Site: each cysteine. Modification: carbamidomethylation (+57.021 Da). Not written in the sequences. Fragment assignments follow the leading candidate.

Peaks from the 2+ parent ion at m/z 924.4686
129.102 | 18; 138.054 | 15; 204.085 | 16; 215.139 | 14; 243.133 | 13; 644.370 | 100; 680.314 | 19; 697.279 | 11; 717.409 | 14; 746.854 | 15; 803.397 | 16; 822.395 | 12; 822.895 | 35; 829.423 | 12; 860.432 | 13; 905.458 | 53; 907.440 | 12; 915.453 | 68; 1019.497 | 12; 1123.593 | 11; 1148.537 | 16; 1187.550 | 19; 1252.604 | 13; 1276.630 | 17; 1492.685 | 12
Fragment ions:
680.314 y6
905.458 y8
1019.497 y9
1148.537 y10
1276.630 y11
1492.685 y13
746.854 y13++
803.397 y14++
243.133 b2
829.423 b7
129.102 y1-H2O
215.139 a2
915.453 parent-H2O++
Candidates, best first:
1) EILSEKENPKTEESSK (prob. 90%)
Modifications: none
Matched intensity: 51%
Bonds covered: 7 of 15
Neutral mass: 1846.923 Da
Order taken from the database: E1-I2, S4-E5, P9-K10, T11-K16

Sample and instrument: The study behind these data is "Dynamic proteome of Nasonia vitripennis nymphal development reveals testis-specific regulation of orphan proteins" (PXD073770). Sample: Nasonia vitripennis. The protein sample was treated with trypsin for digestion. What were the spectra measured on? Q Exactive HF.